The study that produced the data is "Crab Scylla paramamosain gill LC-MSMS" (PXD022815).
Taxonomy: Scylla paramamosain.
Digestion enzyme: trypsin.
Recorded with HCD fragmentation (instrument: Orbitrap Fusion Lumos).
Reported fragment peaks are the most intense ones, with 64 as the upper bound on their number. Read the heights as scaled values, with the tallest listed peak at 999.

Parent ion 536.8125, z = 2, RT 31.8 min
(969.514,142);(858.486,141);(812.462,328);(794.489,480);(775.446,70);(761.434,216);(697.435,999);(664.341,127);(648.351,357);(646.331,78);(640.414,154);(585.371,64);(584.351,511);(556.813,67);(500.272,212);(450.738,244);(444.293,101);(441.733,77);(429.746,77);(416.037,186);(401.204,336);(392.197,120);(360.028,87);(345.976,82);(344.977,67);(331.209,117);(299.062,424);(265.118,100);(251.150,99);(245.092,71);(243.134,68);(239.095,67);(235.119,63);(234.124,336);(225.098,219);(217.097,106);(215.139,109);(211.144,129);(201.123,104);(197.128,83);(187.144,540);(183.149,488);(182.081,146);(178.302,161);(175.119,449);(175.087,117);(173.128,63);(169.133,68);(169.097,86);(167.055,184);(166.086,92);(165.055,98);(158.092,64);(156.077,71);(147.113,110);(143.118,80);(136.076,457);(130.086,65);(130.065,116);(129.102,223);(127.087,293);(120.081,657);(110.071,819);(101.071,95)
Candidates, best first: {"TIPLGGM(ox)IVR": "likely"}
Marked peaks:
y1-17	158.092
y1	175.119
a2	187.144
b2-18	197.128
b2	215.139
y8^2+	429.746
y6-64	584.351
y6	648.351
y7-64	697.435
y7	761.434
y8-64	794.489
y8	858.486